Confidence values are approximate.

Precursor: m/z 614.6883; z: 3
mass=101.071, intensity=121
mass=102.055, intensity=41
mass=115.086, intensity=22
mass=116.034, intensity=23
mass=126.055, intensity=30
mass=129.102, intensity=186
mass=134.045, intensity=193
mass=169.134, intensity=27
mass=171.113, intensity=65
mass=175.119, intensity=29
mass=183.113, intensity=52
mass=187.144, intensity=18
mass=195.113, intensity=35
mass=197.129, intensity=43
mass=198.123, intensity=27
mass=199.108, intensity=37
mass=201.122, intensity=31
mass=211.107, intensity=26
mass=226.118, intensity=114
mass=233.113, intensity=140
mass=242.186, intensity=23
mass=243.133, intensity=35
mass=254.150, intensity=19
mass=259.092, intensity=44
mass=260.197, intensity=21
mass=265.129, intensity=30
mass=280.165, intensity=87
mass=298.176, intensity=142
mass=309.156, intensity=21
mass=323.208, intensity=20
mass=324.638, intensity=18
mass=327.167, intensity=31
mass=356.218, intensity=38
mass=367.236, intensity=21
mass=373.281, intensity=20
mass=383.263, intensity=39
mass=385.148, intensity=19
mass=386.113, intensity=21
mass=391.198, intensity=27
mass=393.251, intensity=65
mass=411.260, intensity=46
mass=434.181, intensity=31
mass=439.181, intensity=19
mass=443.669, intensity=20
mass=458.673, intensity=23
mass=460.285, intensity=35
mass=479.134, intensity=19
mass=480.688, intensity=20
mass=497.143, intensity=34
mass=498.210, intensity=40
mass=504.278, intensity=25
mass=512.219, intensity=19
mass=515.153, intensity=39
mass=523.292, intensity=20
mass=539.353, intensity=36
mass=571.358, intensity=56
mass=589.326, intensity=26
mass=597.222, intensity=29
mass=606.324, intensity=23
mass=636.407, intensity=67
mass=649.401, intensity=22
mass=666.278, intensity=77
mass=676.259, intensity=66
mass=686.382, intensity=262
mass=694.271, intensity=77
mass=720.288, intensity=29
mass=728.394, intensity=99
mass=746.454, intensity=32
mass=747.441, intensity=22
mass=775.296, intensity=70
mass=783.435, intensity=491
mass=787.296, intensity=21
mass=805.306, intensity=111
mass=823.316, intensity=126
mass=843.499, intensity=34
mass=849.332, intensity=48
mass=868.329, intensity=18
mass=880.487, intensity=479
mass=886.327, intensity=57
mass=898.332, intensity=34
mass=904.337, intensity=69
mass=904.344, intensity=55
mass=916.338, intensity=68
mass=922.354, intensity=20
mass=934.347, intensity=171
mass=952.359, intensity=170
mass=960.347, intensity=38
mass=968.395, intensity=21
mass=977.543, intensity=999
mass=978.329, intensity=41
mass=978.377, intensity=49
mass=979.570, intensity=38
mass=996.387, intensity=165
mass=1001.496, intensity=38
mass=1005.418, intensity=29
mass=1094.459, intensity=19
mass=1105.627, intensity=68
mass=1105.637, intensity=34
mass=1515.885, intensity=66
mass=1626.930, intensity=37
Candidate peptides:
  TPQPVTIKPPPPEVVSR (confidence 0.99)
Calculated mass: 1841.0411 Da; Measured neutral mass: 1841.043 Da
Identified fragments:
m/z 977.54: y9+
m/z 783.44: y7+
m/z 880.49: y8+
m/z 686.38: y6+
m/z 298.18: int. PVT
m/z 101.07: immonium Q
m/z 280.17: int. PVT-H2O
m/z 636.41: int. PVTIKP
m/z 1515.89: y14+
m/z 171.11: a2+
m/z 411.26: int. PVTI
m/z 102.06: immonium E
m/z 1626.93: y15-NH3+
m/z 199.11: b2+
m/z 539.35: int. PVTIK
m/z 460.29: y4+
m/z 1105.64: y10+
m/z 327.17: b3+
m/z 175.12: y1+
m/z 589.33: y5+
m/z 606.32: b6-H2O+
m/z 309.16: b3-H2O+
m/z 323.21: int. KPP
m/z 523.29: b5+

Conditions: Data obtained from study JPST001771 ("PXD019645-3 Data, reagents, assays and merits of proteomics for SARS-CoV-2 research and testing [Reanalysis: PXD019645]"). Experimental condition: material: cells. The protein sample was treated with trypsin for digestion. Mass spectrometer: Orbitrap Fusion Lumos.